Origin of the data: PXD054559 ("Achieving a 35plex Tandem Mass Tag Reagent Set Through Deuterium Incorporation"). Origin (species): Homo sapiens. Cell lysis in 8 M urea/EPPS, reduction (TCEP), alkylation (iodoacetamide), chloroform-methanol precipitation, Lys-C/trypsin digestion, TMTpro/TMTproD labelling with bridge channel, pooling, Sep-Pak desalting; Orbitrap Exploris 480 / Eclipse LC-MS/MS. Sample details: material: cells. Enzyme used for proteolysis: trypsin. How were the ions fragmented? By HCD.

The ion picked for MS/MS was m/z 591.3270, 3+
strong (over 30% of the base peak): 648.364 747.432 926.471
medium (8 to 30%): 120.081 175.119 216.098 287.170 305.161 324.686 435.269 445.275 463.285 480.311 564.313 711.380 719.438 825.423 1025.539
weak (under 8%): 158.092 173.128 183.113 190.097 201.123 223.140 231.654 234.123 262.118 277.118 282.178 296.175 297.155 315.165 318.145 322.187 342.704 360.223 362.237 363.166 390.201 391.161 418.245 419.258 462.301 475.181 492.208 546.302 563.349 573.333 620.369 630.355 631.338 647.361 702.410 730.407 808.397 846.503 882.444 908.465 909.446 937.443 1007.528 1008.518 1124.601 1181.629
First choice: (+304.21)-GTQGVVTNFEIFR
Probability correct: 99%
Matched intensity: 86%
Backbone bonds with an ion: 12 of 12
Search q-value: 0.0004
Source protein: Eukaryotic translation initiation factor 3 subunit B (EIF3B, P55884)
Measured neutral mass: 1770.959 Da
Peak annotations:
m/z 175.119: y(1)
m/z 322.187: y(2)
m/z 435.269: y(3)
m/z 564.313: y(4)
m/z 711.380: y(5)
m/z 825.423: y(6)
m/z 926.471: y(7)
m/z 1025.539: y(8)
m/z 1124.601: y(9)
m/z 1181.629: y(10)
m/z 362.237: b(1)
m/z 463.285: b(2)
m/z 648.364: b(4)
m/z 747.432: b(5)
m/z 846.503: b(6)
m/z 158.092: y(1)-NH3
m/z 305.161: y(2)-NH3
m/z 418.245: y(3)-NH3
m/z 546.302: y(4)-H2O
m/z 808.397: y(6)-NH3
m/z 908.465: y(7)-H2O
m/z 909.446: y(7)-NH3
m/z 1007.528: y(8)-H2O
m/z 1008.518: y(8)-NH3
m/z 445.275: b(2)-H2O
m/z 573.333: b(3)-H2O
m/z 630.355: b(4)-H2O
m/z 631.338: b(4)-NH3
m/z 730.407: b(5)-NH3
m/z 563.349: a(3)
m/z 620.369: a(4)
m/z 719.438: a(5)
m/z 173.128: int(VT-CO)
m/z 183.113: int(VT-H2O)
m/z 201.123: int(VT)
m/z 216.098: int(TN)
m/z 234.123: int(NF-CO)
m/z 262.118: int(NF)
m/z 277.118: int(FE)
m/z 297.155: int(VTN-H2O)
m/z 315.165: int(VTN)
m/z 363.166: int(TNF)
m/z 390.201: int(FEI)
m/z 391.161: int(NFE)
m/z 492.208: int(TNFE)
m/z 120.081: immonium F